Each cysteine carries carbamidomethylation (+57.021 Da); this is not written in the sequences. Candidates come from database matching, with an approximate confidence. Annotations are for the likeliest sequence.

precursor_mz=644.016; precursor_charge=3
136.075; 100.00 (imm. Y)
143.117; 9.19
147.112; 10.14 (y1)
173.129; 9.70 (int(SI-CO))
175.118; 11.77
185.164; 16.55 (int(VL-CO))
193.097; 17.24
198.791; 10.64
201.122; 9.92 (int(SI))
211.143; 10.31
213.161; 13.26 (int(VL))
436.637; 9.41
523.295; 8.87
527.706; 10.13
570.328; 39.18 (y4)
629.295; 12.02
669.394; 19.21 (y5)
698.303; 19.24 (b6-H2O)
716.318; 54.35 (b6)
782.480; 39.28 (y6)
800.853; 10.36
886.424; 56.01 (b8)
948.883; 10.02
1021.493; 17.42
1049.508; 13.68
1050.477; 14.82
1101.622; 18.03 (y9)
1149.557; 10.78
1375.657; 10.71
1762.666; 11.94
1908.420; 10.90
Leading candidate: RDDLESIGYVLVYFLK
Est. probability: 0.99
Modifications: none | Calculated monoisotopic mass: 1929.0248 Da | Bond coverage: 7 of 15 | Protein match: Casein kinase I (PTTT1_LOCUS18465, A0A8J9X3Z2) | Location: 160-175 | Protein's organism: Phaeodactylum tricornutum | Residues whose order the peaks leave open: R1-S6, Y9-V10, Y13-L15

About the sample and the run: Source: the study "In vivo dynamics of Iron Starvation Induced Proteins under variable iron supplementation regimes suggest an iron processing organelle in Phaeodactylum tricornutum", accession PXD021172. The sample was obtained from Phaeodactylum tricornutum. Recorded for this sample: material: cells. Digested with trypsin. Instrument | Q Exactive Plus.